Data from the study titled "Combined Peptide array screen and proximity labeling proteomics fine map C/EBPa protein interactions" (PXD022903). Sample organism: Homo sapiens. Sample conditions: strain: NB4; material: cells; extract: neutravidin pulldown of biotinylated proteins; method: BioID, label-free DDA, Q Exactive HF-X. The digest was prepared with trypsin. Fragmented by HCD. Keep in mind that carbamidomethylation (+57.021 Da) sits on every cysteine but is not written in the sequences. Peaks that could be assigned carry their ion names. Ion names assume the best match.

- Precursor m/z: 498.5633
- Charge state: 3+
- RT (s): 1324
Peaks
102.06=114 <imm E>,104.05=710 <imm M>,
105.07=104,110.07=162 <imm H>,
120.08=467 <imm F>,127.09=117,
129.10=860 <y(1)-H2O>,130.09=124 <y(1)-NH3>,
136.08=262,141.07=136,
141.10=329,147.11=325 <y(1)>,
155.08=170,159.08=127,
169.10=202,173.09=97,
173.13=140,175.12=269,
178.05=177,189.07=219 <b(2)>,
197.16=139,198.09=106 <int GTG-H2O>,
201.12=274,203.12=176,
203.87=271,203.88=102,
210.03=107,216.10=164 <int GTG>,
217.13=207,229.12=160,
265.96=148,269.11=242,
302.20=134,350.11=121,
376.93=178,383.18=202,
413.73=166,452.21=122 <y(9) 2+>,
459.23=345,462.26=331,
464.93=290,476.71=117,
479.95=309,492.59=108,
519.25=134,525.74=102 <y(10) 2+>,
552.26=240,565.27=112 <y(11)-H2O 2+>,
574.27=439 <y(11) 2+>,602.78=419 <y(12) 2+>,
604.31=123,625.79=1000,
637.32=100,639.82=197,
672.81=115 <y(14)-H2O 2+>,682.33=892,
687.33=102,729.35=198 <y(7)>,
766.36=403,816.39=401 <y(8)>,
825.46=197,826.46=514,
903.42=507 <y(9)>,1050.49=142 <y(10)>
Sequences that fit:
- MGTGPFSSSGHTAEK [99%]
Molecular formula: C62H96N18O23S; Monoisotopic mass: 1492.6616 Da; Precursor error: +4.3 ppm; Explained intensity: 36%; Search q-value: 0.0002; Protein: Histone-lysine N-methyltransferase 2D (KMT2D, O14686); Position in protein: 3168-3182